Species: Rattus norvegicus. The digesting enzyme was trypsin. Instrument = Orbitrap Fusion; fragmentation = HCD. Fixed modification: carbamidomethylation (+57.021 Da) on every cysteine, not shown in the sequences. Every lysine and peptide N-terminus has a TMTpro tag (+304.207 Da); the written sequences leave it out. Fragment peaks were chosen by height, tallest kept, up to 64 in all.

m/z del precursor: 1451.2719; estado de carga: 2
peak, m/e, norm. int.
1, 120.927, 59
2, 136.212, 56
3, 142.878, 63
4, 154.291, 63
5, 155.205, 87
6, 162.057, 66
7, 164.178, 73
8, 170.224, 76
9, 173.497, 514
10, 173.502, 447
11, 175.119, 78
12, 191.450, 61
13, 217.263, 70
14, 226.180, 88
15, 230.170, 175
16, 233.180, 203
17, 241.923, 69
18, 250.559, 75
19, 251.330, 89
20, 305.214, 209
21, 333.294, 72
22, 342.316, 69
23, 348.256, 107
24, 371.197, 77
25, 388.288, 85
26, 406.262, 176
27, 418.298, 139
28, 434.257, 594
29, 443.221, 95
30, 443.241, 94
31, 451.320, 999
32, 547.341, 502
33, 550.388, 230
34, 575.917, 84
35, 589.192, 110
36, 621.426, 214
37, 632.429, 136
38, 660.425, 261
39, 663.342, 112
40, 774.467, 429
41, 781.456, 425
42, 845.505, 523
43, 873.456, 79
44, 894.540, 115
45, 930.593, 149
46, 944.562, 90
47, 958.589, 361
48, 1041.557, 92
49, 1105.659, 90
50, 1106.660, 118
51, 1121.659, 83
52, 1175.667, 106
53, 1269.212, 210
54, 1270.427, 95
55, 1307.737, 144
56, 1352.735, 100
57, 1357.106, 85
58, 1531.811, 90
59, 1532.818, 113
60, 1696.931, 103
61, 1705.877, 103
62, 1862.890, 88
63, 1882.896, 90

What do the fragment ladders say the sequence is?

The uncharged mass of the precursor at m/z 1451.2719 (2+) is 2900.529 Da.

y series | from C-terminus | start H2O + H+ (19.018):
y1 451.320: +432.302 = K(+304.21)
y2 550.388: +99.068 = V
y3 621.426: +71.038 = A
y4 781.456: +160.030 = C(+57.02)
y5 894.540: +113.084 = L/I
y7 1121.659: +227.119 = a gap that may be A + R, or L/I + N, or Q + V (this step gives no order)
From the final y ion to the full peptide (MH+): 1779.88 = a gap of unknown composition

b series, N-terminal residue first, counted from a proton (1.007):
b1 434.257: +433.250 = E with the terminal +304.21
b2 547.341: +113.084 = L/I
b3 660.425: +113.084 = L/I
b4 774.467: +114.042 = N
b5 845.505: +71.038 = A
b6 958.589: +113.084 = L/I
b7 1105.659: +147.070 = F

Between the cleavages of b 1105.659 and y 1121.659, by the precursor mass: 675.23 = a gap of unknown composition

Sequence with mass gaps: ELLNALF(675.23 Da)(227.119 Da)LCAVK. Each L may be isoleucine.

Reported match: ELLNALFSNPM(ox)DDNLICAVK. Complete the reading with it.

The gap of 675.23 is SNPM(ox)DD, calculated 675.217.
The gap of 227.119 is NL, calculated 227.127.
The whole peptide comes to 2900.527 Da, against 2900.529 measured.

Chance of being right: 99%
Assigned peaks: 305.214 is whole tag, 406.262 is a1, 434.257 is b1, 451.320 is y1, 547.341 is b2, 550.388 is y2, 589.192 is int. PM(ox)DDN, 621.426 is y3, 632.429 is a3, 660.425 is b3, 774.467 is b4, 781.456 is y4, 845.505 is b5, 894.540 is y5, 930.593 is a6, 958.589 is b6, 1105.659 is b7, 1106.660 is b7 13C, 1121.659 is y7, 1175.667 is b8-NH3, 1531.811 is y11-CH4SO, 1532.818 is b11-H2O